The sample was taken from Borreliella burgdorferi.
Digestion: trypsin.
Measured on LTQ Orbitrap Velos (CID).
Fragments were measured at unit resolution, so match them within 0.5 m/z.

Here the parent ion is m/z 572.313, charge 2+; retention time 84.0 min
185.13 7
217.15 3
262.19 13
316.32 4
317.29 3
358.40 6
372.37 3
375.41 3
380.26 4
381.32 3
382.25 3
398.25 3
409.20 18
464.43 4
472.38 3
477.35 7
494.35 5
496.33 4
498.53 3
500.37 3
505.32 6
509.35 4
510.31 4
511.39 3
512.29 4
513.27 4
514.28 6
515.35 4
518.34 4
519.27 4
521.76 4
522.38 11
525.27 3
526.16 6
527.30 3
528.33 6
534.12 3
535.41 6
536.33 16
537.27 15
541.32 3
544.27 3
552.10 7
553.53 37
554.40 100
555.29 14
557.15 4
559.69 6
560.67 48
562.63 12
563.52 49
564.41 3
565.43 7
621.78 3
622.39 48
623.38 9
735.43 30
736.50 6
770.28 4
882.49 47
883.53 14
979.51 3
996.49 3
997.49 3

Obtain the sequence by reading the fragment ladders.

For the precursor at m/z 572.313 in charge state 2+, the neutral mass is 1142.611 Da.

y series, read from the C-terminus, starting from water plus a proton (19.018):
y 464.43: +445.41 = an unassigned stretch
y 565.43: +101.00 = T
y 622.39: +56.96 = G
y 735.43: +113.04 = L/I
y 882.49: +147.06 = F
y 996.49: +114.00 = N
Subtracting the last y ion from MH+: 147.13 = F

b fragments, read from the N-terminus, starting with one proton (1.007):
b2 262.19: +261.18 = a gap, perhaps C(+57.02) + T, or F + N, or M(+15.99) + N
b3 409.20: +147.01 = F
b4 522.38: +113.18 = L/I
b 997.49: +475.11 = an unassigned stretch
Spacing between the final b ion and MH+ minus water: 128.12 = K/Q

Across the two ladders, b 997.49 to the complement of y 464.43: 317.29 = a gap, perhaps M + W

What the steps support is FNFLGT{317.29}(K/Q); they leave the rest open. Read L as L or I.

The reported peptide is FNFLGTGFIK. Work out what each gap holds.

317.29 Da is GFI, whose residues add up to 317.174.
Total: 1142.612 Da calculated, 1142.611 Da from the precursor.

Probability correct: 0.99
Ion assignments: b2 at 262.19, b3 at 409.20, y4 at 464.43, a4 at 494.35, b4-NH3 at 505.32, b4 at 522.38, prec-H2O++ at 563.52, y5 at 565.43, y6 at 622.39, y6 isotope at 623.38, y7 at 735.43, y7 isotope at 736.50, y8 at 882.49, y8 isotope at 883.53, y9 at 996.49, b9 at 997.49